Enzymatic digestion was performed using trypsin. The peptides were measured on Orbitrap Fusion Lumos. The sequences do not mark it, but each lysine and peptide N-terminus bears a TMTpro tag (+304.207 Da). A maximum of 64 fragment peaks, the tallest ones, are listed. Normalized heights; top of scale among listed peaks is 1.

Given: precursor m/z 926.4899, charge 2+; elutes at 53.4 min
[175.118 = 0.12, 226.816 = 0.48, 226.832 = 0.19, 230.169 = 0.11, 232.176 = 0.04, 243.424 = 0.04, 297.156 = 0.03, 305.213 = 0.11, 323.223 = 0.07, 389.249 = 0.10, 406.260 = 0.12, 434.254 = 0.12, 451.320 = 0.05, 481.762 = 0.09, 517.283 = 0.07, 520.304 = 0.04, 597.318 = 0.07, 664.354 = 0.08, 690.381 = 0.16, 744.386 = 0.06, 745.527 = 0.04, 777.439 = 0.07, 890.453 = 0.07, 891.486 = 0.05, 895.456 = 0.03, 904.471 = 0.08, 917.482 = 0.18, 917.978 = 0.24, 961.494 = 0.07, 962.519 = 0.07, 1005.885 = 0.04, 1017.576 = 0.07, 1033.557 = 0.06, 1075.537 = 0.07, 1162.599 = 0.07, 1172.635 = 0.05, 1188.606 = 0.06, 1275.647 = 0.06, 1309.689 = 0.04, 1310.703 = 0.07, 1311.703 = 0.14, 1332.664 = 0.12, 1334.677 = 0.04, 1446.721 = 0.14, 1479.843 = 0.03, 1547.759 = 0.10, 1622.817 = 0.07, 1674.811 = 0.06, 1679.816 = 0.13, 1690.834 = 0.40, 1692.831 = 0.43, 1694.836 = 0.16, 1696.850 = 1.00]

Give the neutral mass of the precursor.
Subtract 1.00728 from the m/z and multiply the result by 2: 1850.965 Da.

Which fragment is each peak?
{"y1 +R": 175.118, "y3 +TL": 389.249, "y6 +ATE": 690.381, "y8 +AE": 890.453, "y9 +A": 961.494, "y10 +N": 1075.537, "y11 +L": 1188.606, "y12 +S": 1275.647, "y13 +G": 1332.664, "y14 +N": 1446.721, "b1 +T": 406.260, "b2 +N": 520.304, "b4 +GS": 664.354, "b5 +L": 777.439, "b6 +N": 891.486, "b7 +A": 962.519, "b8 +A": 1033.557, "b9 +E": 1162.599, "b11 +AT": 1334.677, "b13-NH3": 1547.759, "precursor-H2O++": 917.482, "precursor-NH3++": 917.978, "whole tag": 305.213}

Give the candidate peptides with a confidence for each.
1. TNGSLNAAEATETLR, 0.99

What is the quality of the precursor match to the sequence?
The mass error is -0.3 ppm, as the calculated m/z is 926.4902.